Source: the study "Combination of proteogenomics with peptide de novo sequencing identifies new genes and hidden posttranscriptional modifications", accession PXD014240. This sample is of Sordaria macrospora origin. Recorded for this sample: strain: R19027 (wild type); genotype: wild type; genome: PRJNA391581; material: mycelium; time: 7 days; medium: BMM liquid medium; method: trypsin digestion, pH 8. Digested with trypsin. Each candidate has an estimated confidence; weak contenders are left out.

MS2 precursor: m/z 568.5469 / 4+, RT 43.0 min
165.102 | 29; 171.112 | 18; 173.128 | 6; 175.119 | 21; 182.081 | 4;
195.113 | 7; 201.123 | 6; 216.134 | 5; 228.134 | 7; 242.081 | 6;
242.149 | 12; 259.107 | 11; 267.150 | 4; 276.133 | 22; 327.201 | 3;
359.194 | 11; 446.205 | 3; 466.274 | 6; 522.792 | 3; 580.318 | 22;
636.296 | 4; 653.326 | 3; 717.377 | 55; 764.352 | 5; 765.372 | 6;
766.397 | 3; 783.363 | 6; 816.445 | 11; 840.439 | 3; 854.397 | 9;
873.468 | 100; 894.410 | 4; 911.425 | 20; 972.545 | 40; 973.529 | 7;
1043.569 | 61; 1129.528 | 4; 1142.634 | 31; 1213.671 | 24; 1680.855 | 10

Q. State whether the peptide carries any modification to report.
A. Negative.

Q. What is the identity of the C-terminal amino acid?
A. R = arginine.

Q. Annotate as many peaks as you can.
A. y1 +R 175.119, y3 +YK 466.274, y4 +N 580.318, y5 +H 717.377, y5^2 359.194, y6 +V 816.445, y7 +G 873.468, y8 +V 972.545, y9 +A 1043.569, y10 +V 1142.634, y11 +A 1213.671, y15^2 840.439, b2 +FQ 276.133, b7 764.352, b8 +F 911.425, b10 +FA 1129.528, b2-NH3 259.107, b4-H2O 446.205, AV internal 171.112, SK internal 216.134, AVG internal 228.134, AVA internal 242.149, VAVG internal 327.201

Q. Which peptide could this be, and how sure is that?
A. FQTSKGDFFAVAVGVHNYKR
Confidence in the match: very high, 99%

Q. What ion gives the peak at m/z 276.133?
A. m/z 276.133, ion b2, the first 2 residues (FQ), charge 1+.

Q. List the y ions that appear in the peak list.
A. y1, y3, y4, y5, y6, y7, y8, y9, y10, y11 and y15.